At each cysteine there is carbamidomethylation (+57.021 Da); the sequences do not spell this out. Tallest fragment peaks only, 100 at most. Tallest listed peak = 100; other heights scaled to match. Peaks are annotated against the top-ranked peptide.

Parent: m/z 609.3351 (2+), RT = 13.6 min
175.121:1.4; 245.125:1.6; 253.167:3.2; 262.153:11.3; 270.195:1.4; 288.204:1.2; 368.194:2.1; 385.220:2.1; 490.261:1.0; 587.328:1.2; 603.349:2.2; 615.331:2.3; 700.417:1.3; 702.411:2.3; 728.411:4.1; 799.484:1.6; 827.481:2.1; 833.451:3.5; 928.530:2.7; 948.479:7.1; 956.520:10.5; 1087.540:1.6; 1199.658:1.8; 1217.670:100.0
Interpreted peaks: 175.121 -> y1, 245.125 -> y2-NH3, 253.167 -> b2-NH3, 262.153 -> y2, 270.195 -> b2, 368.194 -> b3-NH3, 385.220 -> b3, 490.261 -> y4, 603.349 -> y5, 615.331 -> b5, 700.417 -> a6, 702.411 -> y6, 728.411 -> b6, 799.484 -> a7, 827.481 -> b7, 833.451 -> y7, 928.530 -> a8, 948.479 -> y8, 956.520 -> b8, 1087.540 -> y9-NH3, 1217.670 -> precursor
Shortlist:
  IRDMVIVESR (0.99)
Mods: none
Elemental formula: C51H92N16O16S
Calculated monoisotopic mass: 1216.6598 Da
Precursor error: -3.4 ppm
Intensity explained: 98%
Bond coverage: 8 of 9
Residues the ladder does not order: I1-R2

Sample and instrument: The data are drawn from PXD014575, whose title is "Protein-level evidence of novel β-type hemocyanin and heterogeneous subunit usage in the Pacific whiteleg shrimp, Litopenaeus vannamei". The sample analysed here came from Penaeus vannamei. Experimental condition: material: hemolymph. Digested with trypsin. Spectra from TripleTOF 5600.